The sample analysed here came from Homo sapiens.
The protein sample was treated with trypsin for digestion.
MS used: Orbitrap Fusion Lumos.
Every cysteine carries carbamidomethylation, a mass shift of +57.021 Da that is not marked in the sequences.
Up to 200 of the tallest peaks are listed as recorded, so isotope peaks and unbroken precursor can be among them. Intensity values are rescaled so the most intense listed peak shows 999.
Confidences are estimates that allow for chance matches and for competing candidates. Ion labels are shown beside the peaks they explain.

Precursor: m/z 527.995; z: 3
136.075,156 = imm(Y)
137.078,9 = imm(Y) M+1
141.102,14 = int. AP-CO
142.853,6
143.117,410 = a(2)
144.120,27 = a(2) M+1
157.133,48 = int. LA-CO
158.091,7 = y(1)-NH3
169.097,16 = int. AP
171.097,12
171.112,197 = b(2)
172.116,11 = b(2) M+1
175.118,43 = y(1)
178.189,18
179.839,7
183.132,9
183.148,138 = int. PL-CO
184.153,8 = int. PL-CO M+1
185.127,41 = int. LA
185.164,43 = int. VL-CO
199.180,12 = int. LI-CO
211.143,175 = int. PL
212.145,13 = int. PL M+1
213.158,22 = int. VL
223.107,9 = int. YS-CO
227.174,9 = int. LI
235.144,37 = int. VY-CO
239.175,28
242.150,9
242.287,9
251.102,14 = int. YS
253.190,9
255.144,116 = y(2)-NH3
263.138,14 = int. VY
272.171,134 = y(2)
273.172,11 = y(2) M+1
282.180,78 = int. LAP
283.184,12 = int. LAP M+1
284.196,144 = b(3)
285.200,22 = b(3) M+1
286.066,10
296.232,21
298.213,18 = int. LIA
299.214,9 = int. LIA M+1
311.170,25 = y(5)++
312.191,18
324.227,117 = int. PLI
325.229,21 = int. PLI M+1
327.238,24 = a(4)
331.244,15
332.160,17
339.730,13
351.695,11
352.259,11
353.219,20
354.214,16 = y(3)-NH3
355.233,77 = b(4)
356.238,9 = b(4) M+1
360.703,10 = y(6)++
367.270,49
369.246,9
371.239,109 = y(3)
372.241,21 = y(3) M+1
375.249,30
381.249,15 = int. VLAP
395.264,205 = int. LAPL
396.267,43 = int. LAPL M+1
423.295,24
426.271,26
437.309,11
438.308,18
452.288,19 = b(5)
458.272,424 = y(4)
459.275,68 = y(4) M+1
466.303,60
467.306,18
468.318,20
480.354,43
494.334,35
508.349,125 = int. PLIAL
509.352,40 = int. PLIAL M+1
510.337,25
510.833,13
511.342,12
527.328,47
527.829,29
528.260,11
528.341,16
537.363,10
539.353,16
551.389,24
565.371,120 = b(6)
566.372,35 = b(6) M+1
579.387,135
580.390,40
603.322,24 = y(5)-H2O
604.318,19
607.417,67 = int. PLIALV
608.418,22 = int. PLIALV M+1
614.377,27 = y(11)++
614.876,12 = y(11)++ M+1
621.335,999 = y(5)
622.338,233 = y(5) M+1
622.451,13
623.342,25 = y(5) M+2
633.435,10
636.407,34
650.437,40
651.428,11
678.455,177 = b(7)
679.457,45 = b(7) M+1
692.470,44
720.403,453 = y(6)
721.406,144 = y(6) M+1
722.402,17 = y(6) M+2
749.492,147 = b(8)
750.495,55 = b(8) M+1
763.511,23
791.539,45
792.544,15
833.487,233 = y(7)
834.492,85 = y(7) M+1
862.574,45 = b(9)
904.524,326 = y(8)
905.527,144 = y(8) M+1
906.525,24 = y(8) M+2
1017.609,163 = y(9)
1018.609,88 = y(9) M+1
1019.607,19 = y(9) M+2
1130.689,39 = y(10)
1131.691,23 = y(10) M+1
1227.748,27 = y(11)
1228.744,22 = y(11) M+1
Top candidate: AVLAPLIALVYSVPR (prob. 99%)
Elemental formula: C76H128N18O18; Calculated monoisotopic mass: 1580.9654 Da; Bond coverage: 13 of 14; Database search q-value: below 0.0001; Species: Homo sapiens; Observed mass: 1580.963 Da; Order taken from the database: A1-V2